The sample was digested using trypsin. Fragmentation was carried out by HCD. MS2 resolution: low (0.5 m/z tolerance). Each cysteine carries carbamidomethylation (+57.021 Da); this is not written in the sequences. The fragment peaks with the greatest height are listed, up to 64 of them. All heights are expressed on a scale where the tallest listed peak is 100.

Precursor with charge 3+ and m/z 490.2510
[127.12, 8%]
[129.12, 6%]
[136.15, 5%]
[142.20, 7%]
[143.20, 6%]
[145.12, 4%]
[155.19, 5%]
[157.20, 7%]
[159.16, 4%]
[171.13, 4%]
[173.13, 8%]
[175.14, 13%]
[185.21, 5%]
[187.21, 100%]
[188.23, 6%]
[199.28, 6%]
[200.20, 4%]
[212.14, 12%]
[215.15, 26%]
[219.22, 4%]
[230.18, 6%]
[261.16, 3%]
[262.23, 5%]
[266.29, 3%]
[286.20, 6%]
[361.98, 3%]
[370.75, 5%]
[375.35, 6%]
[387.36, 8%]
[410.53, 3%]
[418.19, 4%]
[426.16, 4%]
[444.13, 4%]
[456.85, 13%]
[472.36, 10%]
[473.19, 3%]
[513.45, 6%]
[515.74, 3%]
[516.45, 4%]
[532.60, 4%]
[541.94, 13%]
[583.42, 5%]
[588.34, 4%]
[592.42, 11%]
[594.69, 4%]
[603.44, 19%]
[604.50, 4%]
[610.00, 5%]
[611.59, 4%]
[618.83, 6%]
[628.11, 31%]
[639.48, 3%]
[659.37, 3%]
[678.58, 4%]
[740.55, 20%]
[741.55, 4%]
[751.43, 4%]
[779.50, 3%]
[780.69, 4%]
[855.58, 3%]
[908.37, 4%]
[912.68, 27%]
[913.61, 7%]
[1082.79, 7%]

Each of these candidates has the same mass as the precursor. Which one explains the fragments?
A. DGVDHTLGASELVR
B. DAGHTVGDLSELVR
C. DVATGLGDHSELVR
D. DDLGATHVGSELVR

C, that is, DVATGLGDHSELVR. Matched b and y ion counts: 9 for A, 7 for B, 17 for C and 7 for D.

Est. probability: 99%
Annotation:
| m/z | ion |
|---|---|
| 175.14 | y1 |
| 516.45 | y4 |
| 603.44 | y5 |
| 740.55 | y6 |
| 855.58 | y7 |
| 912.68 | y8 |
| 456.85 | y8(2+) |
| 513.45 | y9(2+) |
| 592.42 | y11(2+) |
| 628.11 | y12(2+) |
| 215.15 | b2 |
| 157.20 | y1-18 |
| 187.21 | a2 |
| 541.94 | y10(2+) or b11(2+) |
| 604.50 | y5 M+1 |
| 741.55 | y6 M+1 |
| 913.61 | y8 M+1 |